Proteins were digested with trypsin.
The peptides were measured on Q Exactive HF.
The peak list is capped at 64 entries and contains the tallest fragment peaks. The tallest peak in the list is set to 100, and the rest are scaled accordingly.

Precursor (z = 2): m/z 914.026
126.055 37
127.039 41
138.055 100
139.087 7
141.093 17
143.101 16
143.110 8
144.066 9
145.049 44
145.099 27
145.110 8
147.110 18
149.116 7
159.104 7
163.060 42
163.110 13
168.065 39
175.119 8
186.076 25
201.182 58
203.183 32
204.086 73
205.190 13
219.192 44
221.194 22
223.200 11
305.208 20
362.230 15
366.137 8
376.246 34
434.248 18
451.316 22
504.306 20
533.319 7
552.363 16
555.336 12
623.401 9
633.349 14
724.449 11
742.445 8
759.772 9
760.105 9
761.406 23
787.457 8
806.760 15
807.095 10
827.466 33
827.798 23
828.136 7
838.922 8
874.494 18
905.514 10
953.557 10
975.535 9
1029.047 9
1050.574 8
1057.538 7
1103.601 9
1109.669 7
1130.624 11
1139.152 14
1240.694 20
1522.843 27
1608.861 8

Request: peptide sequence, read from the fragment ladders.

Precursor: m/z 914.026; charge: 2+; neutral mass: 1826.037 Da.

y series, read from the C-terminus, beginning at water plus a proton (19.018):
y1 451.316: +432.298 = K(+304.21)
y2 552.363: +101.047 = T
y3 623.401: +71.038 = A
y4 724.449: +101.048 = T
y6 953.557: +229.108 = tentatively Q + T, order unknown
From the final y ion to the full peptide (MH+): 873.49 = an unassigned stretch

The b ladder begins at 1.007 (a proton) and is read from the N-terminus:
b1 376.246: +375.239 = A with the terminal +304.21
b2 504.306: +128.060 = Q
b3 633.349: +129.043 = E
b4 761.406: +128.057 = Q
b5 874.494: +113.088 = L/I
b6 975.535: +101.041 = T
b7 1103.601: +128.066 = Q

The matching peptide is [iTRAQ8plex]-AQEQLTQTATK[iTRAQ8plex]; 1826.036 Da is its calculated mass. The steps do not tell L from I, so the letters chosen there are not shown by the ladders.

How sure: 99%
What each peak is:
y1 451.32
y2 552.36
y3 623.40
y4 724.45
y6 953.56
b1 376.25
b2 504.31
b3 633.35
b4 761.41
b5 874.49
b6 975.54
b7 1103.60
precursor-17^2+ 905.51